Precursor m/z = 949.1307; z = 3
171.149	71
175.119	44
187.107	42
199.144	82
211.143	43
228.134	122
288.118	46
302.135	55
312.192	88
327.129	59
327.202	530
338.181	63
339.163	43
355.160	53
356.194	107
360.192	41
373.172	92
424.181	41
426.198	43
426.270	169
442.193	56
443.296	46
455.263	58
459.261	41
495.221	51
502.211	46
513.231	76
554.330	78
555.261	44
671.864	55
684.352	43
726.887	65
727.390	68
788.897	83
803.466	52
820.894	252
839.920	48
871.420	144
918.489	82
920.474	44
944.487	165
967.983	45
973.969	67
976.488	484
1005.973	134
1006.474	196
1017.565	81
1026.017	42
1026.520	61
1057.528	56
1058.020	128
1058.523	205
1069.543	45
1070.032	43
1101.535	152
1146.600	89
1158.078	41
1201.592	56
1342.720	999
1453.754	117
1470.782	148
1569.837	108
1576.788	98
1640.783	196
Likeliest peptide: ASVDASISYPITPQSEAAHM[Oxidation]LGELWR
Confidence: 90%
Modifications: oxidation on M20; Formula: C125H193N33O41S; Protein match: Ferredoxin oxidoreductase alpha subunit (forA1, O67254); Position in protein: 49-74; Organism: Aquifex aeolicus; Precursor neutral mass: 2844.370 Da; Residues whose order the peaks leave open: A1-D4, P10-I11, P13-A18, M20-W25
Peak labels:
175.119: y1
288.118: internal-SEA
302.135: internal-SVD
312.192: internal-PIT
355.160: b4-H2O
373.172: b4
426.198: b5-H2O
442.193: internal-PQSE
513.231: b6-H2O
788.897: y14-CH4SO++
820.894: y14++
871.420: y15++
920.474: y7
944.487: y17-CH4SO++
967.983: y17-NH3++
976.488: y17++
1026.017: y18-CH4SO++
1026.520: y18-CH4SO++ isotope
1057.528: y8
1058.020: y18++
1058.523: y18++ isotope
1069.543: y19-CH4SO++
1101.535: y19++
1158.078: y20++
1201.592: y21++
1576.788: y14-CH4SO
1640.783: y14
Another precursor seems to contribute: VVQVQPVEVDVESLVTR (2+, m/z 948.52): b2 199.144, b3 327.202, b4 426.270, b5 554.330, y7 803.466, y8 918.489, y10 1146.600, y12 1342.720, y13 1470.782

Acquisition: Organism of origin: Aquifex aeolicus. Recorded for this sample: strain: VF5; material: cells; medium: SME mineral medium with thiosulfate under H2/CO2; time: late exponential phase; extract: total protein extract (5% SDS), S-Trap digestion. The proteins underwent trypsin digestion. Acquisition details: instrument Q Exactive, fragmentation HCD.